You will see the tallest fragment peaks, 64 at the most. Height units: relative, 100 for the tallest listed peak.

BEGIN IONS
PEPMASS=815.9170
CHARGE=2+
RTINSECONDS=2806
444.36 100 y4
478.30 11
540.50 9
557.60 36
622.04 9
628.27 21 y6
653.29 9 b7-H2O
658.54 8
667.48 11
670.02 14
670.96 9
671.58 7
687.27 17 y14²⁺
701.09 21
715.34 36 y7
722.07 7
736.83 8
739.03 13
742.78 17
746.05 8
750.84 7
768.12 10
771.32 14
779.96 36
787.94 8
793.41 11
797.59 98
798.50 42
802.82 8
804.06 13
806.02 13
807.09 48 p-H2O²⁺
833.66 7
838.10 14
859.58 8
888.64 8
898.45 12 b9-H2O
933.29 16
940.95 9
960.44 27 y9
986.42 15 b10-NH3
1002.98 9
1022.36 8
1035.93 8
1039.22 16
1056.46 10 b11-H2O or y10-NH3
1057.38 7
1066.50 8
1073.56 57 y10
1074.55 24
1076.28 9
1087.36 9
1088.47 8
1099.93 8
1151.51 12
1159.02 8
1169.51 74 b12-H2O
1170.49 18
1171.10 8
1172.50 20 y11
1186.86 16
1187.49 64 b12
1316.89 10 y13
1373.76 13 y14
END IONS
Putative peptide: AWGGSVINMSALPEAK - 99%
Elemental formula: C72H115N19O22S
Intensity explained: 44%
Neutral mass: 1629.819 Da
Order not shown by the fragments: A1-W2, G4-S5, N8-M9, A11-L12, P13-K16

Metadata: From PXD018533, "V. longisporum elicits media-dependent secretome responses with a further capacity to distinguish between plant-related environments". Species: Verticillium longisporum. Sample conditions: strain: Vl43; material: culture supernatant (exoproteome); medium: simulated xylem medium; time: 4 days in test medium after 4 days pre-culture. Protein cleavage by trypsin. The measurements used LTQ Orbitrap Velos as the mass spectrometer and CID for fragmentation. The fragment scans are low resolution (about ±0.5 m/z).